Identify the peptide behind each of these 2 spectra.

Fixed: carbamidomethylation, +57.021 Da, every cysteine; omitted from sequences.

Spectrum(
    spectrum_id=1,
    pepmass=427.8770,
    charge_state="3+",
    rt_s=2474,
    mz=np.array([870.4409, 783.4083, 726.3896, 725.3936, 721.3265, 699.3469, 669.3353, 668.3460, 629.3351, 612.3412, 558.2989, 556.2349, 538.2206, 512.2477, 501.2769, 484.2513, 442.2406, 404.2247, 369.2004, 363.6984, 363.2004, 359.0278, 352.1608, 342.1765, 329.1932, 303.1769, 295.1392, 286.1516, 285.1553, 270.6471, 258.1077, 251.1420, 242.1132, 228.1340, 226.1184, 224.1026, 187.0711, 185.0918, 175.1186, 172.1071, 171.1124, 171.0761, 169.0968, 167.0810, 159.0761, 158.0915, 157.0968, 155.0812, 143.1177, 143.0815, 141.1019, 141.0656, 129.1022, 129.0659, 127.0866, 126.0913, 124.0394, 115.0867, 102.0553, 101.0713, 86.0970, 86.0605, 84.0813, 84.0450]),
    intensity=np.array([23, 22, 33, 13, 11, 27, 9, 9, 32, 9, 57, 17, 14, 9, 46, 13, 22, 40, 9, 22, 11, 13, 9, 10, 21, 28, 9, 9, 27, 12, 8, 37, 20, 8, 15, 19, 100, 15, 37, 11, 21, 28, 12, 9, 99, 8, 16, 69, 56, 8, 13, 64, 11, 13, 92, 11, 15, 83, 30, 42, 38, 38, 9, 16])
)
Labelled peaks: 175.1186 (y1) | 303.1769 (y3) | 404.2247 (y4) | 501.2769 (y5) | 251.1420 (y5++) | 558.2989 (y6) | 629.3351 (y7) | 726.3896 (y8) | 363.6984 (y8++) | 783.4083 (y9) | 870.4409 (y10) | 484.2513 (y11++) | 342.1765 (y12+++) | 187.0711 (b2) | 258.1077 (b3) | 556.2349 (b7) | 158.0915 (y1-NH3) | 286.1516 (y3-NH3) | 270.6471 (y6-H2O++) | 538.2206 (b7-H2O) | 159.0761 (a2) | 224.1026 (int GPS-H2O) | 226.1184 (int AGP) | 242.1132 (int GPS) | 84.0450 (imm(E-H2O)) | 102.0553 (imm(E))
Rank 1: GEAGPSGPAGPTGAR
How sure: 99%
Molecular formula: C52H84N18O20
Cleavages seen: 12 of 14
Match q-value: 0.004

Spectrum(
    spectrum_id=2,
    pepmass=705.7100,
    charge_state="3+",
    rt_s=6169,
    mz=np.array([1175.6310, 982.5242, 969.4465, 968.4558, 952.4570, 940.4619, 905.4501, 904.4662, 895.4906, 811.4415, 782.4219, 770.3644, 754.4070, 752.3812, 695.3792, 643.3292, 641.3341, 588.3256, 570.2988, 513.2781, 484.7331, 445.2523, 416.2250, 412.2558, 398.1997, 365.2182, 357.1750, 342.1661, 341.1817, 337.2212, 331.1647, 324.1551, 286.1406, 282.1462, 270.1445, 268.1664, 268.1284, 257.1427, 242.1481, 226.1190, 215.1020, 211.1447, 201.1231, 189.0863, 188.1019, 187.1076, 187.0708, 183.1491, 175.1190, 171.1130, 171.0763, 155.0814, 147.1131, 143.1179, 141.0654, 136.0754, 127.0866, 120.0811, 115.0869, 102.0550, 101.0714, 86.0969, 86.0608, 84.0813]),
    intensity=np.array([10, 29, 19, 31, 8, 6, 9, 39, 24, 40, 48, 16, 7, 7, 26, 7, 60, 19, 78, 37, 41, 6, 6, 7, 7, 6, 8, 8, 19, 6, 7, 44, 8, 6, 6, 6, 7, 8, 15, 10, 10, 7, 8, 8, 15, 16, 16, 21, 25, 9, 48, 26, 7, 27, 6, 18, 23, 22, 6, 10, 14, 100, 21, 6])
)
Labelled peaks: 175.1190 (y1) | 641.3341 (y7) | 1175.6310 (y13) | 588.3256 (y13++) | 171.1130 (b2) | 268.1664 (b3) | 754.4070 (b9) | 811.4415 (b10) | 940.4619 (b11) | 143.1179 (a2) | 226.1190 (int PGA) | 268.1284 (int VGE-H2O) | 286.1406 (int VGE) | 341.1817 (int PGVS) | 365.2182 (int PGPL) | 398.1997 (int PGVSG) | 86.0969 (imm(L/I)) | 102.0550 (imm(E))
Rank 1: GLPGVSGSVGEPGPLGISGPPGAR
How sure: 90%
Molecular formula: C92H151N27O30
Cleavages seen: 7 of 23
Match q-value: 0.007

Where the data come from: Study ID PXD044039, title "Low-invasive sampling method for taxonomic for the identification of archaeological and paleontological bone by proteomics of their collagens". Experimental condition: material: bone. The sample was digested using trypsin. Data were collected on Q Exactive Plus.